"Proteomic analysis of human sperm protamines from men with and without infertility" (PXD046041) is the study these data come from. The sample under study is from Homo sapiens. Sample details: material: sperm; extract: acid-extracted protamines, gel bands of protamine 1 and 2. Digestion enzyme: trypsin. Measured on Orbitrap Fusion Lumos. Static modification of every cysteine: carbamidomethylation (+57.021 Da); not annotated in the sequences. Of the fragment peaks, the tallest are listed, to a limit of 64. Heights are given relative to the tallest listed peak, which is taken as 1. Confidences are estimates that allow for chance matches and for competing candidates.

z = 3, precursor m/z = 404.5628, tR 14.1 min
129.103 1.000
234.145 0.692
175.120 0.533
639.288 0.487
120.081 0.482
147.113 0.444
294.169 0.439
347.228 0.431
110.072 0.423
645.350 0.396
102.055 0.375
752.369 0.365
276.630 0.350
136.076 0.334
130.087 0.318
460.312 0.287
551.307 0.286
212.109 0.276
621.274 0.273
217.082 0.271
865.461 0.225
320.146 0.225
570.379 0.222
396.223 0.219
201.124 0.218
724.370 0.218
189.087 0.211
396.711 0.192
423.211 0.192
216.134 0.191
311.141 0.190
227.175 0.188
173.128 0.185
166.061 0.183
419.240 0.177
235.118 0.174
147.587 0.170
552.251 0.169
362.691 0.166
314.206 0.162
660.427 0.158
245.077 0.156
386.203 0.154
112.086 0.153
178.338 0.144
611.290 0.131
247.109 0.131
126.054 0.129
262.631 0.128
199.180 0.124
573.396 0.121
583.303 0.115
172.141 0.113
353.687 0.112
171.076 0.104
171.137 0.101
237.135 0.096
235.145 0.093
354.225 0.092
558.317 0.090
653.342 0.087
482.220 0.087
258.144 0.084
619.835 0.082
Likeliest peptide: RHEESILLSK
Posterior probability: 0.99
PTMs: none
Elemental formula: C52H90N16O17
Error: -0.3 ppm
From protein: Protein SPATA31F3 (SPATA31F3, A6NFA0)
Organism: Homo sapiens
Annotated peaks: [(102.055, "immonium E"), (110.072, "immonium H"), (112.086, "immonium R-NH3"), (129.103, "y1-H2O+"), (130.087, "y1-NH3+"), (147.113, "y1+"), (147.587, "b2++"), (173.128, "internal-SI-CO"), (189.087, "internal-ES-CO"), (199.180, "internal-IL-CO"), (201.124, "internal-SI"), (212.109, "b3++"), (216.134, "y2-H2O+"), (217.082, "internal-ES"), (227.175, "internal-IL"), (234.145, "y2+"), (276.630, "b4++"), (294.169, "b2+"), (311.141, "b5-H2O++"), (314.206, "internal-SIL"), (320.146, "b5++"), (347.228, "y3+"), (423.211, "b3+"), (460.312, "y4+"), (552.251, "b4+"), (573.396, "y5+"), (611.290, "a5+"), (621.274, "b5-H2O+"), (639.288, "b5+"), (660.427, "y6+"), (724.370, "a6+"), (752.369, "b6+"), (865.461, "b7+")]